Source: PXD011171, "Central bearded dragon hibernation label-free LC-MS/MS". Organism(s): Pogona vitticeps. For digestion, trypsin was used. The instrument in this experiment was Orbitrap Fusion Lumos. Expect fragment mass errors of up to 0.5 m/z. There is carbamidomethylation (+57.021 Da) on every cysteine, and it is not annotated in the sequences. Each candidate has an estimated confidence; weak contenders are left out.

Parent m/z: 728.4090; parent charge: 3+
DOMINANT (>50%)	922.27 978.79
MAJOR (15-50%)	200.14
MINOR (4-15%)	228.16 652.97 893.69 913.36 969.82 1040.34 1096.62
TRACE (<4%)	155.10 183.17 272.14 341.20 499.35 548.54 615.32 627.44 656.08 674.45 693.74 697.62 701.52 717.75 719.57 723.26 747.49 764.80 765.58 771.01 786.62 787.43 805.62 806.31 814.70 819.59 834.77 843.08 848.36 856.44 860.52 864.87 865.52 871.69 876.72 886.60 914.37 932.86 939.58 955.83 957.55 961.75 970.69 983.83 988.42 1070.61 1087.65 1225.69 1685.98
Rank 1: NILGGTVFREPIVCKNIPR
Estimated probability: 99%
Other candidates: none close
Modified residues: only the fixed ones
Formula: C97H163N29O26S
Theoretical neutral mass: 2182.2045 Da
Matched intensity: 72%
Cleavages seen: 8 of 18
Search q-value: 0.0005
From protein: Isocitrate dehydrogenase [NADP] (IDH2, A0ABM5EYM7)
Protein positions: 139-157
Stretches of unproven order: N1-I2, G5-T6, V7-R9, P11-I12, C14-R19
Peak assignments:
787.43 → y6
886.60 → y7 +V
1096.62 → y9 +PI
1225.69 → y10 +E
814.70 → y13^2+ +VFR
893.69 → y15^2+ +GT
922.27 → y16^2+ +G
978.79 → y17^2+ +L
652.97 → y17^3+
228.16 → b2 +NI
341.20 → b3 +L
1070.61 → b10-NH3
200.14 → a2